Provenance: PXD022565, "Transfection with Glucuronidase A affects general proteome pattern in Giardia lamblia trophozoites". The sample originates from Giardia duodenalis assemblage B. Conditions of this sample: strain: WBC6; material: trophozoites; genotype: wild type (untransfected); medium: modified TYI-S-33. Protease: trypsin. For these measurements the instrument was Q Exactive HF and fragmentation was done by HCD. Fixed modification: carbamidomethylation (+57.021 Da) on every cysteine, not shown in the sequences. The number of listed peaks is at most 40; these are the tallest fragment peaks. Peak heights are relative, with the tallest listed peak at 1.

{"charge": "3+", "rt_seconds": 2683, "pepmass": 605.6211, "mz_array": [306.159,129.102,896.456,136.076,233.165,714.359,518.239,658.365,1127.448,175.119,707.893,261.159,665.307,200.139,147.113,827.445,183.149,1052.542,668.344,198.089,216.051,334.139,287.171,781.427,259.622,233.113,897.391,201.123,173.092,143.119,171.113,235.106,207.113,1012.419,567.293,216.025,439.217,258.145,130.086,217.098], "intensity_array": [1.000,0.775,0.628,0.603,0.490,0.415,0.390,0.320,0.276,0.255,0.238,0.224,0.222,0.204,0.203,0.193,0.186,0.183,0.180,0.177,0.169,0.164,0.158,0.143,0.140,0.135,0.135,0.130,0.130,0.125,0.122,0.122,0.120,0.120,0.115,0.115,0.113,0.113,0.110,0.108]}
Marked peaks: 175.12 = y1, 306.16 = y2, 518.24 = y4, 259.62 = y4²⁺, 665.31 = y5, 897.39 = y7, 1012.42 = y8, 1127.45 = y9, 261.16 = b2, 233.17 = a2, 334.14 = internal-FAD
Proposed peptide: IFADLKDDTMFPDMR (99%)
Monoisotopic mass: 1813.8379 Da
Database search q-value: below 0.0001
Stretches of unproven order: I1-F2, A3-K6, T9-M10, P12-D13
Apparently also in the isolation window: ASGVDLTCFLK, charge 2, m/z 605.81; its peaks: 147.11 = y1, 567.29 = y4, 668.34 = y5, 781.43 = y6, 896.46 = y7, 1052.54 = y9